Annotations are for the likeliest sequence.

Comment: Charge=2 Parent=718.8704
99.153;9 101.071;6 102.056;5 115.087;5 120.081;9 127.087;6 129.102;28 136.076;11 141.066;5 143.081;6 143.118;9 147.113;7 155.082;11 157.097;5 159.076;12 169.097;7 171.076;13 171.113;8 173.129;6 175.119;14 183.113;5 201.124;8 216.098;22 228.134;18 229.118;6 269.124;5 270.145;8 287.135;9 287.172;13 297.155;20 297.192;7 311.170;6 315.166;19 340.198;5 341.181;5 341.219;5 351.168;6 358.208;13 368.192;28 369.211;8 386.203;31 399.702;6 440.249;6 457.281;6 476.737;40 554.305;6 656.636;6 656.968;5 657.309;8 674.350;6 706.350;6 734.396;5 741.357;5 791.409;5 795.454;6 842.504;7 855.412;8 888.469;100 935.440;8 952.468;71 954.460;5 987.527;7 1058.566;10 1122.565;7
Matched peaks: b2-H2O 141.066; b2 159.076; y1 175.119; b3 216.098; AGV internal 228.134; a4 287.172; b4-H2O 297.155; b4 315.166; a5 358.208; b5-H2O 368.192; b5 386.203; y8++ 399.702; y10++ 476.737; y6 554.305; y8-CH4SO 734.396; y9 855.412; y10-CH4SO 888.469; y10-NH3 935.440; y10 952.468; y12 1122.565
What it could be:
1. SAGVAVPGPM[Oxidation]GPAGPR (high)
Modified residues: oxidation on M10
Molecular formula: C61H101N19O19S
Precursor error: +1.4 ppm
Intensity explained: 58%
Bond coverage: 9 of 15
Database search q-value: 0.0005
Measured neutral mass: 1435.726 Da
Order not shown by the fragments: S1-A2, P9-M10, G11-P15

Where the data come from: The enzyme used for digestion was trypsin. Ions fragmented via HCD.